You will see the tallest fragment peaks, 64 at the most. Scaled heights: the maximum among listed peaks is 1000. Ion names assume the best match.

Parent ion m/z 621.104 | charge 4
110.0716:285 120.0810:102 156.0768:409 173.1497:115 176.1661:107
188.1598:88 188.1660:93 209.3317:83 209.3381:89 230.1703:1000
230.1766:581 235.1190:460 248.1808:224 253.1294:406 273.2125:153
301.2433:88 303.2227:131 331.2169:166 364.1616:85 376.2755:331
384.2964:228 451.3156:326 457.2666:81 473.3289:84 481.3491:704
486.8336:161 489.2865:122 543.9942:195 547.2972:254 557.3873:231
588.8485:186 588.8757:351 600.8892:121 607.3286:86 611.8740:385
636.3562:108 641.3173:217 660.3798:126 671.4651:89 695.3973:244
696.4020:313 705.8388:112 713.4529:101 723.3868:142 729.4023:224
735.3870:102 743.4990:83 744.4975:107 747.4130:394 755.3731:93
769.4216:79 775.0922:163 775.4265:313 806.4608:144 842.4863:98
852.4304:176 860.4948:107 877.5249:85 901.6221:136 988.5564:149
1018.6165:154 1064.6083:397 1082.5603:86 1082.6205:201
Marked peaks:
immonium F	120.0810
cleaved tag	230.1703
a(1)	303.2227
b(1)	331.2169
y(1)	376.2755
y(4)++	451.3156
y(5)++	486.8336
b(3)	489.2865
y(11)+++	543.9942
y(7)++	600.8892
b(4)	636.3562
b(10)++	641.3173
a(5)	695.3973
b(11)++	705.8388
b(5)	723.3868
b(12)++	755.3731
b(6)	852.4304
y(4)	901.6221
Putative IDs:
#1 (tmt)-TASFSESRADEVAPAK(tmt)K(tmt) 99%
Monoisotopic mass: 2480.3843 Da | Explained intensity: 29% | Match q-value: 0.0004 | Protein match: ATP-citrate synthase (ACLY, P53396) | Residues: 453-469 | Protein's organism: Homo sapiens | Residues whose order the peaks leave open: A2-S3, S7-D10, P14-K16

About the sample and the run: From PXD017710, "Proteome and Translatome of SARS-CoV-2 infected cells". The biological material was derived from Homo sapiens. Sample details: run type: fraction series; material: cells; fraction: 5. The digestion used trypsin. Instrument = Q Exactive HF; fragmentation = HCD.